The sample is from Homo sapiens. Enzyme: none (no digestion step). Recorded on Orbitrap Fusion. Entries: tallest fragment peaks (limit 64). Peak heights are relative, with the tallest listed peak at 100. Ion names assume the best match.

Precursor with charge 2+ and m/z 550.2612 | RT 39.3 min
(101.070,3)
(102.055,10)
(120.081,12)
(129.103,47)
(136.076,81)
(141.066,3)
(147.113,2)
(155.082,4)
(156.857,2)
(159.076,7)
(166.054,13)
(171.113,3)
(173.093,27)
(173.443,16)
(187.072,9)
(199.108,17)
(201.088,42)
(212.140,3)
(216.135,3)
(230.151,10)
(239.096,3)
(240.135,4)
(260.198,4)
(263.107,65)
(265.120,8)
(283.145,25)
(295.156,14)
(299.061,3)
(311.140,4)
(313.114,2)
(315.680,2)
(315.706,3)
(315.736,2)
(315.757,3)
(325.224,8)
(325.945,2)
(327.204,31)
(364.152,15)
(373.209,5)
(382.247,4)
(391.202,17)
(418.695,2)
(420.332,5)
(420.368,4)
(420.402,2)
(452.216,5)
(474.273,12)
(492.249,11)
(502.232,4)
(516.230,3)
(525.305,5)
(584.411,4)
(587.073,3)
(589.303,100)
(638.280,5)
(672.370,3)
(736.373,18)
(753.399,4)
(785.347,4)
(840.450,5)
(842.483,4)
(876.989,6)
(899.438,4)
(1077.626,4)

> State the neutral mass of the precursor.
Take the m/z, subtract 1.00728, multiply what remains by 2, and you get 1098.508 Da.

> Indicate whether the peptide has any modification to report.
Yes, it bears oxidation on M9.

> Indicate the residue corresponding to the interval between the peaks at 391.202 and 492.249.
The residue matching the gap of 101.047 is threonine (T), residue mass 101.048.

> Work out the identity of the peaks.
y1+ 166.054, y2+ 263.107, y3+ 391.202, y4+ 492.249, y5+ 589.303, y5++ 295.156, y6+ 736.373, y7+ 899.438, b2+ 201.088, b3+ 364.152, y2-CH4SO+ 199.108, y3-CH4SO+ 327.204, y5-CH4SO+ 525.305, y6-CH4SO+ 672.370, a2+ 173.093, internal TK-H2O 212.140, internal TK 230.151, internal YF-CO 283.145, internal YF 311.140, internal FPTK 474.273, immonium E 102.055, immonium F 120.081, immonium Y 136.076

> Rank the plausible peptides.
{"AEYFPTKPM(ox)": "99%"}

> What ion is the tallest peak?
m/z 589.303: y5+, the last 5 residues (PTKPM), charge 1+.

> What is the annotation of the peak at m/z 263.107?
The peak at m/z 263.107 belongs to y2+, i.e. the last 2 residues (PM), charge 1+.

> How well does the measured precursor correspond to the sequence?
Error +2.1 ppm vs. calculated m/z 550.2601.

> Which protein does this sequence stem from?
Phospholipid phosphatase 5 (PLPP5, Q8NEB5), residues 52 to 60.